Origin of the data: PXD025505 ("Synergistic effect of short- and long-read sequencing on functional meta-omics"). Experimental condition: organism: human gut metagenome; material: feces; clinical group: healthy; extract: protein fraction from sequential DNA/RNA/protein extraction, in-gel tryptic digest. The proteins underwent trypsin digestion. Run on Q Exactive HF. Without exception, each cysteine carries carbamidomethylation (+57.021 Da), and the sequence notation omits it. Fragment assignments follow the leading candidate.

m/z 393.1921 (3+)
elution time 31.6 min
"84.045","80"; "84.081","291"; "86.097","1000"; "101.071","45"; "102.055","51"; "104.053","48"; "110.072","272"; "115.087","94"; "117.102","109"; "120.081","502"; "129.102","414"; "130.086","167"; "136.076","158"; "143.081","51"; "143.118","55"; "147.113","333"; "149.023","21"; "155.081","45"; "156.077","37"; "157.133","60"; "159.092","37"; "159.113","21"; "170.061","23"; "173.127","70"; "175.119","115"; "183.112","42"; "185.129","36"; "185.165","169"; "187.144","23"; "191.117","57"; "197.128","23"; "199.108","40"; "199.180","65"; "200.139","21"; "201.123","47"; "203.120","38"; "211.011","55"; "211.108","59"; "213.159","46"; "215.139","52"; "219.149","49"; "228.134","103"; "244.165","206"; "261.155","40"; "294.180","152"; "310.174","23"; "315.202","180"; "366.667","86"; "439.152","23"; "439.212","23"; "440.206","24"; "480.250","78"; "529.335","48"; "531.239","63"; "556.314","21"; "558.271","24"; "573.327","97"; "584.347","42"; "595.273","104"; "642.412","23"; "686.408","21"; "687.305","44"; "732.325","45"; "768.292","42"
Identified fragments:
ion	m/z
y1 +K	147.113
y2 +F	294.180
y4 +GE	480.250
y5 +N[Deamidated]	595.273
y6 +H	732.325
y6++	366.667
y7++ +F	440.206
b2 +VQ	228.134
y1-H2O	129.102
y1-NH3	130.086
y9-NH3++	531.239
b2-NH3	211.108
a2	200.139
Imm-E-H2O	84.045
Imm-K-NH3	84.081
Imm-Q	101.071
Imm-E	102.055
Imm-H	110.072
Imm-F	120.081
Ranked matches:
#1 VQAFHN[Deamidated]GEFK (firm, 99%)
Formula: C54H76N14O16; Monoisotopic mass: 1176.5564 Da; Share of listed intensity explained: 45%; Bond coverage: 7 of 9; Observed mass: 1176.554 Da; Order taken from the database: V1-Q2, G7-E8